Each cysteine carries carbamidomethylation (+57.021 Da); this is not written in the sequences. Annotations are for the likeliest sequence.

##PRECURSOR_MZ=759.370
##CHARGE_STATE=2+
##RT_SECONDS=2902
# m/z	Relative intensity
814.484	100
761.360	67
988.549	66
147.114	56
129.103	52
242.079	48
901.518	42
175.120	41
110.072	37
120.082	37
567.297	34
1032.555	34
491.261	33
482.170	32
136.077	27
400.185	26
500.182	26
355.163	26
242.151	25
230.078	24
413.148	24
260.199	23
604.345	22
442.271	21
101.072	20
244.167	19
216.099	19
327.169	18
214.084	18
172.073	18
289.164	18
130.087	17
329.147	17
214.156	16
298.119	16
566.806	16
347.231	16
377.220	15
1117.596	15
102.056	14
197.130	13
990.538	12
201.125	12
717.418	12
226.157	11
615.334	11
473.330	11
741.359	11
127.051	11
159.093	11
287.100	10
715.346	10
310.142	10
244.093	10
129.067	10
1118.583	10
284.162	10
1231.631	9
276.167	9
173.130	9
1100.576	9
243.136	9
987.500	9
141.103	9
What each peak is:
175.120  y1 +R
276.167  y2 +T
377.220  y3 +T
491.261  y4 +N
604.345  y5 +L
814.484  y7 +PL
901.518  y8 +S
988.549  y9 +S
1117.596  y10 +E
1231.631  y11 +N
172.073  b2 +GN
287.100  b3 +D
1100.576  y10-NH3
442.271  internal-LLNT
102.056  imm(E)
Candidate: GNDNESSPLLNTTR, confident
PTMs: none
Chemical formula: C60H100N20O26
Monoisotopic mass: 1516.7118 Da
Explained intensity: 29%
Backbone bonds with an ion: 11 of 13
Order not shown by the fragments: G1-N2, P8-L9

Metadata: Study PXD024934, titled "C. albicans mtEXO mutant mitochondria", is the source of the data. Sample species: Candida albicans. Recorded for this sample: material: isolated mitochondria; extract: FASP trypsin digest. Proteins were cut into peptides with trypsin. Instrument: LTQ Orbitrap Elite, HCD.